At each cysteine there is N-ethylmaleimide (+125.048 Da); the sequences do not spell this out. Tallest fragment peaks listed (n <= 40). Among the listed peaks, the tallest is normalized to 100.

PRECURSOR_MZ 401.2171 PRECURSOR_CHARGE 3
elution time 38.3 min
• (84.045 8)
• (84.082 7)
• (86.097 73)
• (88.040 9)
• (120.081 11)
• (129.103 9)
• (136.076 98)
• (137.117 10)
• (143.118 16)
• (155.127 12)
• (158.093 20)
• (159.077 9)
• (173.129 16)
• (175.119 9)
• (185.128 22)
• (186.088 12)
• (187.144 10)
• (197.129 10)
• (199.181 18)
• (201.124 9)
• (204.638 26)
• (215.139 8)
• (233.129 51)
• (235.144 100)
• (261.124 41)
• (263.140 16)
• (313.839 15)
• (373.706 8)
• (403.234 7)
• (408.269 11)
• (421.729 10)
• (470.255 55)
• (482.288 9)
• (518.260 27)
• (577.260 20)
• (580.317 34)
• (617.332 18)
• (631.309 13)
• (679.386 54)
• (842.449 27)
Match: YVPYVGDSK[Label:13C(6)15N(2)]R[Label:13C(6)15N(4)]
Estimated confidence: almost certain, 99%
Mods: a heavy SILAC label on K9 and a heavy SILAC label on R10; Molecular formula: C42[13C]12H82N8[15N]6O16; Precursor error: +3.1 ppm; Backbone bonds with an ion: 6 of 9; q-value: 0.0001; Organism: Drosophila melanogaster; Observed mass: 1200.629 Da; Order not fixed by the main ion series: Y1-V2, G6-D7, S8-K9
Annotated peaks: 88.040 [imm D] | 136.076 [imm Y] | 185.128 [y1+] | 197.129 [internal-VP] | 204.638 [y3++] | 233.129 [internal-PY-CO] | 235.144 [a2+] | 261.124 [internal-PY] | 263.140 [b2+] | 313.839 [y8+++] | 408.269 [y3+] | 421.729 [y7++] | 470.255 [y8++] | 580.317 [y5+] | 679.386 [y6+] | 842.449 [y7+]

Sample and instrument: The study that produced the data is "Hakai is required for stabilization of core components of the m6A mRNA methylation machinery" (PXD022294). Sample source (organism): Drosophila melanogaster. The sample: strain: S2R+; material: cells; silac mix: Hakai knockdown (heavy) vs lacZ control knockdown (light), forward. The digesting enzyme was trypsin. Setup: Q Exactive Plus, HCD.